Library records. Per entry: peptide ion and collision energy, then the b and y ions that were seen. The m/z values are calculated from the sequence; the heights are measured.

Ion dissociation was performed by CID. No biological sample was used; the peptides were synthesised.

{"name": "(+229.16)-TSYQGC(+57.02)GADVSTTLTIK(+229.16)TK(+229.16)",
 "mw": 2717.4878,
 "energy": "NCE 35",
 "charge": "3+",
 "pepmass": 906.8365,
 "mass_to_charge": [331.218,376.276,418.250,474.336,477.323,524.860,581.313,631.926,682.450,709.372,725.966,766.393,775.500,833.014,834.581,868.532,897.043,926.424,947.665,977.058,983.445,1005.569,1048.713,1054.483,1069.598,1121.593,1151.130,1161.797,1169.509,1172.117,1194.646,1262.845,1268.578,1355.610,1363.892,1450.925,1456.658,1549.993,1557.705,1665.020,1670.789,1771.837],
 "h": [9,32,26,15,34,30,40,15,19,55,30,30,85,28,96,15,28,26,49,15,11,51,72,30,19,94,17,26,100,38,38,26,36,19,15,21,4,6,6,4,4,6],
 "assignment": ["b1","y1","b2","y4^2","y2","y5^2","b3","y7^2","y8^2","b4","y9^2","b5","y10^2","y11^2","y3","y12^2","y13^2","b6","y4","y14^2","b7","y15^2","y5","b8","y16^2","b17^2","y17^2","y6","b9","b18^2","y18^2","y7","b10","b11","y8","y9","b12","y10","b13","y11","b14","b15"]}

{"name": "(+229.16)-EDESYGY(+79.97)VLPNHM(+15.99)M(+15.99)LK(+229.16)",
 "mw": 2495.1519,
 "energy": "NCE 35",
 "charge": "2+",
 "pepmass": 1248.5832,
 "mass_to_charge": [359.213,376.276,474.240,489.360,603.282,622.838,636.395,672.372,690.314,783.431,793.887,822.398,853.378,857.372,903.930,910.399,920.490,930.889,947.446,1004.407,1011.967,1034.532,1060.949,1069.480,1131.585,1153.429,1252.497,1343.738,1365.581,1462.634,1576.677,1586.767,1643.789,1713.736,1806.852,1860.771,1893.884],
 "h": [2,9,42,5,18,1,5,5,10,6,1,1,21,4,2,9,9,5,4,7,5,4,8,5,94,30,15,10,100,1,8,2,8,7,3,10,6],
 "assignment": ["b1","y1","b2","y2","b3","y8^2","y3","y9^2","b4","y4","y10^2","y11^2","b5","b12^2","y12^2","b6","y5","b13^2","y13^2","b14^2","y14^2","y6","b15^2","y15^2","y7","b7","b8","y9","b9","b10","b11","y10","y11","b12","y12","b13","y13"]}

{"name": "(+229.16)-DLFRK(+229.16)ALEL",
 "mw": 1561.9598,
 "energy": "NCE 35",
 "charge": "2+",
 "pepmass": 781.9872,
 "mass_to_charge": [345.197,458.281,479.816,553.350,559.858,595.377,605.350,609.892,651.919,716.440,761.451,802.524,958.625,1105.693,1218.777],
 "h": [5,2,2,12,6,12,2,100,16,42,9,5,2,2,6],
 "assignment": ["b1","b2","y6^2","y7^2","b5^2","b6^2","b3","y8^2","b7^2","b8^2","b4","y5","y6","y7","y8"]}

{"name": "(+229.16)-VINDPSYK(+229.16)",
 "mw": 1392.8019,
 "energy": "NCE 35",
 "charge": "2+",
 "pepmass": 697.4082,
 "mass_to_charge": [329.239,376.276,442.323,539.339,556.366,626.371,671.393,723.424,838.451,855.477,952.494,1018.541,1065.578],
 "h": [7,6,7,3,4,2,100,99,3,1,7,3,9],
 "assignment": ["b1","y1","b2","y2","b3","y3","b4","y4","y5","b6","y6","b7","y7"]}

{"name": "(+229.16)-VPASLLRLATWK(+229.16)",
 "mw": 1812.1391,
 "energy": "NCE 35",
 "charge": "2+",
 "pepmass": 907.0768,
 "mass_to_charge": [329.239,376.276,497.328,558.858,562.355,584.361,615.400,626.403,663.403,697.445,719.443,734.440,742.961,810.529,847.524,966.630,1003.625,1079.714,1116.709,1150.751,1251.799,1316.825,1387.862,1437.878,1484.915],
 "h": [22,11,1,2,8,2,2,2,8,4,5,9,40,4,9,4,2,2,4,6,5,2,2,8,100],
 "assignment": ["b1","y1","b3","y7^2","y2","b4","y8^2","b10^2","y3","b5","b11^2","y4","y11^2","b6","y5","b7","y6","b8","y7","b9","b10","y9","y10","b11","y11"]}

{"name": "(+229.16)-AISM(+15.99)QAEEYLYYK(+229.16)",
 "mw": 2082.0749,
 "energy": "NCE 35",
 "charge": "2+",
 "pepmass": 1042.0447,
 "mass_to_charge": [301.207,376.276,414.291,501.323,539.339,648.359,702.402,718.369,776.417,815.486,835.403,847.455,891.945,976.497,978.550,1105.540,1107.592,1236.635,1268.603,1307.672,1381.687,1435.731,1544.750,1582.766,1669.798,1707.814,1782.882],
 "h": [18,45,41,27,80,10,100,1,17,53,1,21,2,32,72,34,58,45,32,46,43,21,29,8,28,18,11],
 "assignment": ["b1","y1","b2","b3","y2","b4","y3","y9^2","b5","y4","y11^2","b6","y12^2","b7","y5","b8","y6","y7","b9","y8","b10","y9","b11","y10","y11","b12","y12"]}

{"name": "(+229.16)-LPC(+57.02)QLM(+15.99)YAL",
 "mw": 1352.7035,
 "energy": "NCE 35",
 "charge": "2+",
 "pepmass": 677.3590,
 "mass_to_charge": [343.254,366.202,513.238,600.338,626.322,728.396,841.480,988.516,1011.464,1151.579],
 "h": [75,25,25,12,12,12,50,100,100,25],
 "assignment": ["b1","y3","y4","b3","y5","b4","b5","b6","y8","b7"]}

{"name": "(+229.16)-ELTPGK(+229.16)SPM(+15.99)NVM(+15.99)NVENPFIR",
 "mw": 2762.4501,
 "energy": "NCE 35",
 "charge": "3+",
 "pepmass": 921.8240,
 "mass_to_charge": [573.345,586.358,646.367,1059.552,1084.677,1096.064,1116.574,1171.709,1295.177],
 "h": [67,67,67,33,33,100,67,33,33],
 "assignment": ["b3","b7^2","y5","b15^2","b6","y17^2","b16^2","b7","b19^2"]}

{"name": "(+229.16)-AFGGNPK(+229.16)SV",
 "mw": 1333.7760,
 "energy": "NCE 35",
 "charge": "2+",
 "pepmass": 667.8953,
 "mass_to_charge": [301.207,448.276,505.297,517.795,562.376,565.840,609.356,676.362,773.414,830.493,887.515,1034.583],
 "h": [44,30,20,3,22,100,83,53,15,21,54,72],
 "assignment": ["b1","b2","b3","y8^2","y3","b7^2","b8^2","b5","b6","y6","y7","y8"]}

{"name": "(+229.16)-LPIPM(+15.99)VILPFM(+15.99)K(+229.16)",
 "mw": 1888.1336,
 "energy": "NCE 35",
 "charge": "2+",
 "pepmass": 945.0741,
 "mass_to_charge": [343.254,376.276,440.307,523.311,553.391,668.882,767.432,773.951,797.479,896.548,993.600,1009.632,1092.669,1122.716,1239.704,1336.757,1366.837,1449.841,1513.872,1546.894],
 "h": [71,12,18,5,97,98,93,45,4,17,21,21,8,44,2,87,4,3,7,100],
 "assignment": ["b1","y1","b2","y2","b3","y9^2","y4","y11^2","b5","b6","y6","b7","y7","b8","y8","y9","b10","y10","b11","y11"]}

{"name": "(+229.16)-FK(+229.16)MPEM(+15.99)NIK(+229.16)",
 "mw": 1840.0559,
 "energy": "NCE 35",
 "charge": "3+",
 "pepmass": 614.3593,
 "mass_to_charge": [367.752,376.276,377.239,433.272,481.799,488.770,489.360,546.320,554.291,603.403,676.859,733.401,734.497,750.438,865.537,962.590,976.534,1107.574],
 "h": [39,71,29,56,7,10,41,78,63,44,27,66,100,10,12,5,12,2],
 "assignment": ["b2^2","y1","b1","b3^2","b4^2","y6^2","y2","b5^2","y7^2","y3","b7^2","b8^2","b2","y4","b3","b4","y6","y7"]}